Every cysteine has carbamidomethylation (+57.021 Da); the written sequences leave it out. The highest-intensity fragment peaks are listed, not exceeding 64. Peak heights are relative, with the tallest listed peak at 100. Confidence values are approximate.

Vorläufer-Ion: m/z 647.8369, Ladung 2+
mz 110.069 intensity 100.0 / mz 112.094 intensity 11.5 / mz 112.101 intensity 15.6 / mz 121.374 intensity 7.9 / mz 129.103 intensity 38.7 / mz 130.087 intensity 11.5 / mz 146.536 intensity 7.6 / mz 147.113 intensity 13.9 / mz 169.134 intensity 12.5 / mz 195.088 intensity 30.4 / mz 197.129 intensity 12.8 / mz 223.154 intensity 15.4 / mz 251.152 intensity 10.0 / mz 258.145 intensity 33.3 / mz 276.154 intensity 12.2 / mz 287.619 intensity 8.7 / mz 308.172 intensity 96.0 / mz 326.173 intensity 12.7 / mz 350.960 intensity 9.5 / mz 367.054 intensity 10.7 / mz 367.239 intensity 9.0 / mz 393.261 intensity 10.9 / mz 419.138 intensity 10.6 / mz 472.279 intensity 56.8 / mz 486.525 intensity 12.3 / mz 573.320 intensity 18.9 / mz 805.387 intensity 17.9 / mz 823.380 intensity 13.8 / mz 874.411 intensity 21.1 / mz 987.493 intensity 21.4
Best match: IGHIADDTPVEK - 99%
Theoretical neutral mass: 1293.6565 Da
Matched intensity: 77%
Protein match: Inosine 5-monophosphate dehydrogenase (guaB, S6A7W8)
Location: 154-165
Marked peaks:
- immonium H, 110.069
- b3, 308.172
- y4, 472.279
- y1-H2O, 129.103
- y2-H2O, 258.145
- GH internal, 195.088
- y9, 987.493
- y8, 874.411
- y5, 573.320
- b8-H2O, 805.387
- y1, 147.113
- b8, 823.380
- PV internal, 197.129
- PV-CO internal, 169.134
- y2, 276.154
- y1-NH3, 130.087

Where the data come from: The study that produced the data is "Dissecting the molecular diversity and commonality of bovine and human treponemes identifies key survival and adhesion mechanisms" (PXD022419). Recorded for this sample: organism: Treponema pedis; material: cell pellet. Digestion was done with trypsin. The instrument in this experiment was Q Exactive.